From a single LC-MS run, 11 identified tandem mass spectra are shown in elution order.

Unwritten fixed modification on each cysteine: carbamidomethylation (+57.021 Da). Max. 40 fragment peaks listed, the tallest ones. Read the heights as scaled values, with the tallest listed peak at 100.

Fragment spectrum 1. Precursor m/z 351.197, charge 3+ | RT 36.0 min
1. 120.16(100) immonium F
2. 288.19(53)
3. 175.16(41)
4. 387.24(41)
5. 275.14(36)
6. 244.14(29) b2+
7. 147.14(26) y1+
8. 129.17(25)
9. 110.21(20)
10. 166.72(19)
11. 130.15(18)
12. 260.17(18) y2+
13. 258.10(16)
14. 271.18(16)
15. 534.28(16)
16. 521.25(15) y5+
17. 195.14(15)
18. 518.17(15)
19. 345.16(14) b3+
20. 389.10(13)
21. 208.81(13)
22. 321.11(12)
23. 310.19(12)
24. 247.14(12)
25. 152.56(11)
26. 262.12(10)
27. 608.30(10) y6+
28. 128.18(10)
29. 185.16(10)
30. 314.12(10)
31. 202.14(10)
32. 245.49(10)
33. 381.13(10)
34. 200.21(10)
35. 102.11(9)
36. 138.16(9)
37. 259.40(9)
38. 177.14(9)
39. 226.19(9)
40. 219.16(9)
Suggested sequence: KDTVSGGFIK [very strong, 99%]
Formula: C47H78N12O15
Monoisotopic mass: 1050.5710 Da
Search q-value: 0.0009
Protein match: Uncharacterized protein (SPN3US_0054, G5DEE7)
Protein's organism: Salmonella phage

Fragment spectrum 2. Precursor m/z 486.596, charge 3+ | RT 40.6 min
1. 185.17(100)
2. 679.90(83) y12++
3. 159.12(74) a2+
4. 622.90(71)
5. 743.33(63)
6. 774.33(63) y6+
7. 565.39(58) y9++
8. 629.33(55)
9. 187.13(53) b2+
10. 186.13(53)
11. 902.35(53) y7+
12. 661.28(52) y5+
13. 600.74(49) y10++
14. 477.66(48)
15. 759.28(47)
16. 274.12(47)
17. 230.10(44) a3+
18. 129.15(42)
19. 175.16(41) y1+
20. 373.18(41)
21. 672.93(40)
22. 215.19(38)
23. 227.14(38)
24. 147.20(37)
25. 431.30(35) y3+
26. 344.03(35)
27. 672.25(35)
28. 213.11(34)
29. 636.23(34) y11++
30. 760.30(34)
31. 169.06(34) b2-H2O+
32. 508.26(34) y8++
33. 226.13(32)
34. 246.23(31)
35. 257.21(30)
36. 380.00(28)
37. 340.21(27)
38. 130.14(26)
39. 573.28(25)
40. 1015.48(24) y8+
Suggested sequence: VSAANLQLDDKQR [very strong, 99%]
Formula: C60H104N20O22
Monoisotopic mass: 1456.7634 Da
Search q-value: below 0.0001

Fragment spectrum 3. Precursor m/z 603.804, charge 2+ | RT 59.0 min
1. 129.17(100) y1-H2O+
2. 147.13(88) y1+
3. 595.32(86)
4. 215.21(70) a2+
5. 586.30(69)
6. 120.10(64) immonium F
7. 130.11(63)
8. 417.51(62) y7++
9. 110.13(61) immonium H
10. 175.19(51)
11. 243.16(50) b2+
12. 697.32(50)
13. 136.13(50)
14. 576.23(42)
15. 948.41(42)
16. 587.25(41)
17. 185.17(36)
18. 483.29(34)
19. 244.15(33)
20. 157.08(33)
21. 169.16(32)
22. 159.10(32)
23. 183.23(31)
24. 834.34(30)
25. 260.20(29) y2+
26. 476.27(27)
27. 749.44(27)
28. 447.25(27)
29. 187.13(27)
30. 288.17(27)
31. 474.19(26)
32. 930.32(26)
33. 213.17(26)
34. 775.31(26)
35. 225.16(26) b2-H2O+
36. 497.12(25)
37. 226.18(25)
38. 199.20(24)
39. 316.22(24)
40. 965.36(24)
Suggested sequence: ELMHSFMAIK [strong, 90%]
Formula: C54H87N13O14S2
Monoisotopic mass: 1205.5937 Da
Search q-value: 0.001

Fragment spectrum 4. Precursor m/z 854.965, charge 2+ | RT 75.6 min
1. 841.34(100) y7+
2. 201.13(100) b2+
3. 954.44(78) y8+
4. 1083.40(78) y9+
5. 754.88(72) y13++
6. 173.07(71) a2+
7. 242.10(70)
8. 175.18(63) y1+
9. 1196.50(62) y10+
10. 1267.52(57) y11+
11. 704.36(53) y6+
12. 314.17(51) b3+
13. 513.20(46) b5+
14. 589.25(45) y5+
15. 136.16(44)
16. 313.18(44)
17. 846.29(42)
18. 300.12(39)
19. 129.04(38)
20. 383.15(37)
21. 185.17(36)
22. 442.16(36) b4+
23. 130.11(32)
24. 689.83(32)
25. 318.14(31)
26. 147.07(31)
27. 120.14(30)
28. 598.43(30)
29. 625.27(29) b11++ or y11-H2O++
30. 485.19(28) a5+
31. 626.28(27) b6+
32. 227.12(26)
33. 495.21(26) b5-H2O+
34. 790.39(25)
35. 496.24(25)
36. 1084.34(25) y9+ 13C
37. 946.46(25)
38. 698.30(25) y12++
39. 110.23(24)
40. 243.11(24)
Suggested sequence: SILQALELHDETLAR [very strong, 99%]
Formula: C74H125N21O25
Monoisotopic mass: 1707.9155 Da
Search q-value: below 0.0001

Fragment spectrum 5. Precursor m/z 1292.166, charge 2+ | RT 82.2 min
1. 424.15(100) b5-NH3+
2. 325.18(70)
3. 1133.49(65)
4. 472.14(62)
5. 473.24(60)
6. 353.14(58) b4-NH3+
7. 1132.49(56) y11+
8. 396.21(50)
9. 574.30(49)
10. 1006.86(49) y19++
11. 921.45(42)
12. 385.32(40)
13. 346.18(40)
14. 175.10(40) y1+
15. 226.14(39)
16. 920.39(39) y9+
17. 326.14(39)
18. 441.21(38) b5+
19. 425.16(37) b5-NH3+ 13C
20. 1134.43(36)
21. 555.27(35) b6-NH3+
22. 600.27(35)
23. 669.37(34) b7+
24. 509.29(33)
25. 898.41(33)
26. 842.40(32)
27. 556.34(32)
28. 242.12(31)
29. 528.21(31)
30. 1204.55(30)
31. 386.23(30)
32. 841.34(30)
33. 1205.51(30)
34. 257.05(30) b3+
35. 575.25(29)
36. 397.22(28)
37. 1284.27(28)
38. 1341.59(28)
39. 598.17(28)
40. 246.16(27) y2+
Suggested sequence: QAGIAMPQVAIYHAPDINAFATGAR [strong, 90%]
Formula: C115H179N33O33S
Monoisotopic mass: 2582.3064 Da
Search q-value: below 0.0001

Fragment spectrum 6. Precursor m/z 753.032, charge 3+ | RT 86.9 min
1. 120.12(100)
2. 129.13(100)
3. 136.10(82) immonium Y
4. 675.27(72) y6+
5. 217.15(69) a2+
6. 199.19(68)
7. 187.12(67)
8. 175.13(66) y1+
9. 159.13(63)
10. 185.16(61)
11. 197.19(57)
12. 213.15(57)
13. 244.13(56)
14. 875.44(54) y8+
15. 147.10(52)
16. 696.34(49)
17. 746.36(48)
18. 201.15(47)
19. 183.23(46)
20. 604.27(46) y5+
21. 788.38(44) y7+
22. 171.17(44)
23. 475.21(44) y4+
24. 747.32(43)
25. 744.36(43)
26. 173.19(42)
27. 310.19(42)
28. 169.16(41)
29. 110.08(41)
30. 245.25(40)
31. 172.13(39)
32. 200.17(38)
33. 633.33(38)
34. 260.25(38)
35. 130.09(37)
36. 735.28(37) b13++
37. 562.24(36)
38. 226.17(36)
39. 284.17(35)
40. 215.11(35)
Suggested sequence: MIDYTLTGIENMSLAENSVR [strong, 90%]
Formula: C95H157N25O34S2
Monoisotopic mass: 2256.0766 Da
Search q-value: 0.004
Protein match: Uncharacterized protein (SPN3US_0026, G5DEB9)
Protein's organism: Salmonella phage

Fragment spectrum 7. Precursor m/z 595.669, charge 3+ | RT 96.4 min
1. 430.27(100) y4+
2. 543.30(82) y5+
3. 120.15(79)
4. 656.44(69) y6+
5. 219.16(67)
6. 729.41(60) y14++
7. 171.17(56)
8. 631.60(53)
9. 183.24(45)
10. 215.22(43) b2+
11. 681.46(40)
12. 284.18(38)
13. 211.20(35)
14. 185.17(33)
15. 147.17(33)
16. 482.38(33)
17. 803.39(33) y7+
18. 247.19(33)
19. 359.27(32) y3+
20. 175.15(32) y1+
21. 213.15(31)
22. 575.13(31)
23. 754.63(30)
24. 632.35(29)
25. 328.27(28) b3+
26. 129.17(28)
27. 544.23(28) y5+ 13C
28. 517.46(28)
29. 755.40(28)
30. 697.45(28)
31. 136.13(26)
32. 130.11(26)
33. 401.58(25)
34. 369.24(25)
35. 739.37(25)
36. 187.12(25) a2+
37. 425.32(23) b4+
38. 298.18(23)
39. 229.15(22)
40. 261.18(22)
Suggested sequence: VDIPLSTGAQM[Oxidation]LIAAIR [very strong, 99%]
Formula: C78H137N21O24S
Monoisotopic mass: 1783.9866 Da
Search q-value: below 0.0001

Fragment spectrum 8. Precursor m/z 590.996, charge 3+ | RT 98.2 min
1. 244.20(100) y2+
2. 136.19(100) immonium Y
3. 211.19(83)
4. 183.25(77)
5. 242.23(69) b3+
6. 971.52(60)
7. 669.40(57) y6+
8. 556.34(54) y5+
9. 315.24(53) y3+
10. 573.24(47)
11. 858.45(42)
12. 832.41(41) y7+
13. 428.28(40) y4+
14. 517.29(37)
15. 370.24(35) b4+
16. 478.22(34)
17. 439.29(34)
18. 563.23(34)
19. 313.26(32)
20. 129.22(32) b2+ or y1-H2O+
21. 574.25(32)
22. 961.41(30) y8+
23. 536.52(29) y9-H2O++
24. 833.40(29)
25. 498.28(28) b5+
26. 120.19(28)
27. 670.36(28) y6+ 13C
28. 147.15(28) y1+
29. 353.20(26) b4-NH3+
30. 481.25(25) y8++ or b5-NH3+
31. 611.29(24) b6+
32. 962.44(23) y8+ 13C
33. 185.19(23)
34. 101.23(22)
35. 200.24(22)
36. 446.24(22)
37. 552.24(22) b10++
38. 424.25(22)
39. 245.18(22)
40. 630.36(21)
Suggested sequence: GALQQLAQEYLQLAPK [very strong, 99%]
Formula: C80H131N21O24
Monoisotopic mass: 1769.9676 Da
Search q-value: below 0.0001
Protein match: Putative virion structural protein 23 (SPN3US_0245, G5DEY8)
Protein's organism: Salmonella phage

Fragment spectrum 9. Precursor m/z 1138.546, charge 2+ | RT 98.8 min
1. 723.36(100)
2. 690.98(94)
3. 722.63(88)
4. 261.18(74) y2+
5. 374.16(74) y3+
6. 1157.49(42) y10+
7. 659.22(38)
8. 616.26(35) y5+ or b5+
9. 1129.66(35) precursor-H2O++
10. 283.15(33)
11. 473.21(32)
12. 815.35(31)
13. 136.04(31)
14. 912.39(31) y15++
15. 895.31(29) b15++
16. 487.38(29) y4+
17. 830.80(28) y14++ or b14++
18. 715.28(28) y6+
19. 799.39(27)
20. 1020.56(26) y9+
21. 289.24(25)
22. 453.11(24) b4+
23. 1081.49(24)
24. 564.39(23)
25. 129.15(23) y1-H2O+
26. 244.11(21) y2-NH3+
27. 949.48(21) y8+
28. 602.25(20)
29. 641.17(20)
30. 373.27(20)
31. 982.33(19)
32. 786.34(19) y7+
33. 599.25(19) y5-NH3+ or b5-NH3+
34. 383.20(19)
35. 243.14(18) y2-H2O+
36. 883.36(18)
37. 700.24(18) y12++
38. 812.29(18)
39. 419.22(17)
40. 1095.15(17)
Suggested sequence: YSSDYFDQLHAYAVELINK [very strong, 99%]
Formula: C105H150N24O33
Monoisotopic mass: 2275.0797 Da
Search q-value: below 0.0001

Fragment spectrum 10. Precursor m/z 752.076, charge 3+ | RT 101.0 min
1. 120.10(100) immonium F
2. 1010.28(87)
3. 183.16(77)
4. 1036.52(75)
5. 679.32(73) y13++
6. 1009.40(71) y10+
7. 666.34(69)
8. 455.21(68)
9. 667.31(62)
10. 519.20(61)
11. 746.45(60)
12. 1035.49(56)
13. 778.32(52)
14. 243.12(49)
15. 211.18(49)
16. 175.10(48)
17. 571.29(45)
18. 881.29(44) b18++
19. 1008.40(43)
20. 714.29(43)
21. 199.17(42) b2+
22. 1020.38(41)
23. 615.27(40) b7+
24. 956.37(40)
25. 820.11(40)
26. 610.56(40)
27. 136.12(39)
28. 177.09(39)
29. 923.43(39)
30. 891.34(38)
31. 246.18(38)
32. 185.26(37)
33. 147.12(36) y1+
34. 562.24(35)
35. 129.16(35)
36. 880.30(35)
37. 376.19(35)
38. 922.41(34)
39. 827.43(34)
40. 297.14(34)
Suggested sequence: VVSSGKGGILLSFTNITSAGM[Oxidation]AK [strong, 90%]
Formula: C98H168N26O32S
Monoisotopic mass: 2253.2039 Da
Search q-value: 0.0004

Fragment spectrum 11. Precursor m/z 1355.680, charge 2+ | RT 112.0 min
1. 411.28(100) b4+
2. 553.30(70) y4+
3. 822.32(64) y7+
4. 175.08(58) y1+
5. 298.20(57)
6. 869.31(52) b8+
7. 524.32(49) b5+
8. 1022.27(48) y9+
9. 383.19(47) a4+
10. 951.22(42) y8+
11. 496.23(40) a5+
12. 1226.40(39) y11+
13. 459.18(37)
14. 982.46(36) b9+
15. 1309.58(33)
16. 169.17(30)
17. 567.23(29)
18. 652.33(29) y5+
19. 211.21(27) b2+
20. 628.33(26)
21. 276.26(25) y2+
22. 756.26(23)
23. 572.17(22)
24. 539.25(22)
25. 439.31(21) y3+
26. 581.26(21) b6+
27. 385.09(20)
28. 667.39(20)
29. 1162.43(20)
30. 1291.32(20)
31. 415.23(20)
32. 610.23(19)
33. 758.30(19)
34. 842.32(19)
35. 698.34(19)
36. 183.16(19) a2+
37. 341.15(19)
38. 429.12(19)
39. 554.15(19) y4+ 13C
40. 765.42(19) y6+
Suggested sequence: IPAEIGCQLQQVFGM[Oxidation]AEGLVNYTR [strong, 90%]
Formula: C118H188N32O37S2
Monoisotopic mass: 2709.3255 Da
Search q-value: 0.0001

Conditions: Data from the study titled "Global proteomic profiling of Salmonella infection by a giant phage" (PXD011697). Species: Salmonella phage SPN3US. The sample: material: cells; medium: M9CA medium with glucose. Enzyme used for proteolysis: trypsin. Data acquired on Orbitrap Fusion Lumos. Fragments were measured at unit resolution, so match them within 0.5 m/z.